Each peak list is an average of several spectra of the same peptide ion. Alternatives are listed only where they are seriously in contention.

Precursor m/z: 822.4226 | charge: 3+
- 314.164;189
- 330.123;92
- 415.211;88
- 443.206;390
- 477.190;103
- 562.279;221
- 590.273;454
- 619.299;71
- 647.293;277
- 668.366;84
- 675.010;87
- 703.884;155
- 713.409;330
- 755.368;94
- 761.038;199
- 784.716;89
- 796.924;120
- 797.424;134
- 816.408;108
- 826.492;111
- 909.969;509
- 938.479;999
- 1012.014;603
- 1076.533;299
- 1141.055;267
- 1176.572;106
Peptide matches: {"LAEEFGPEWAMQHIIPQVLEK": "99%"}
Mods: none | Theoretical neutral mass: 2464.2461 Da | Matched intensity: 97% | Backbone bonds with an ion: 11 of 20 | Order not shown by the fragments: P7-E8, M11-I14, P16-K21
Assigned peaks: 713.409 = y6, 826.492 = y7, 668.366 = y11^2, 703.884 = y12^2, 796.924 = y13^2, 909.969 = y15^2, 938.479 = y16^2, 1012.014 = y17^2, 1076.533 = y18^2, 1141.055 = y19^2, 761.038 = y19^3, 1176.572 = y20^2, 784.716 = y20^3, 314.164 = b3, 443.206 = b4, 590.273 = b5, 647.293 = b6, 415.211 = a4, 562.279 = a5, 619.299 = a6, 816.408 = precursor-H2O^3, 330.123 = internal AEE, 477.190 = internal AEEF, 797.424 = y13^2 13C

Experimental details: Sampled organism(s): Zea mays. Fragmentation | CID.